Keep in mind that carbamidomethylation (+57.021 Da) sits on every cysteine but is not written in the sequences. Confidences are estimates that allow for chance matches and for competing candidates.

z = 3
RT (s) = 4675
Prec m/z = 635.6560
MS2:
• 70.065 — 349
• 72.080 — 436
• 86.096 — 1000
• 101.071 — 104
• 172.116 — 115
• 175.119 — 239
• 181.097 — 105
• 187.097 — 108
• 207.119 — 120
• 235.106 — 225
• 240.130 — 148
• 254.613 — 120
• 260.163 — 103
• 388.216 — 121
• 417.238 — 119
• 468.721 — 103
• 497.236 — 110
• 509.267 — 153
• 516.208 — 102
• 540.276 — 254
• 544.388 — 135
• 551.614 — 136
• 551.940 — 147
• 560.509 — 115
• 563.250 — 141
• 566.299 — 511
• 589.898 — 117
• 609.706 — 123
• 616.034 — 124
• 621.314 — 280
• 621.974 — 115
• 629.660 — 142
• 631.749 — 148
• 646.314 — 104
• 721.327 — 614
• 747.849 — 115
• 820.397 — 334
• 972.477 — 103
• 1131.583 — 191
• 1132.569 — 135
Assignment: FSPSNLQPTIVSASWDR [confident, 99%]
Chemical formula: C85H129N23O27; Monoisotopic mass: 1903.9428 Da; Precursor error: +1.8 ppm; Share of listed intensity explained: 64%; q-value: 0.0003
Ion assignments: immonium P 70.07, immonium V 72.08, immonium L/I 86.10, immonium Q 101.07, y1 175.12, b2 235.11, b5-NH3 516.21, PSNLQ internal 540.28, y4 563.25, y10++ 566.30, y11-H2O++ 621.31, precursor-H2O+++ 629.66, b6 646.31, y6 721.33, y7 820.40, b9 972.48, y10 1131.58

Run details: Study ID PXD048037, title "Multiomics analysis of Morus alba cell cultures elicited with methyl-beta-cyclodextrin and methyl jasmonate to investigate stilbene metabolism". This sample is of Morus alba origin. Conditions of this sample: material: suspension culture cells; extract: total protein, phenol extraction, tryptic digest. The protease used was trypsin. Run on 6550 iFunnel Q-TOF LC/MS, fragmented with CID.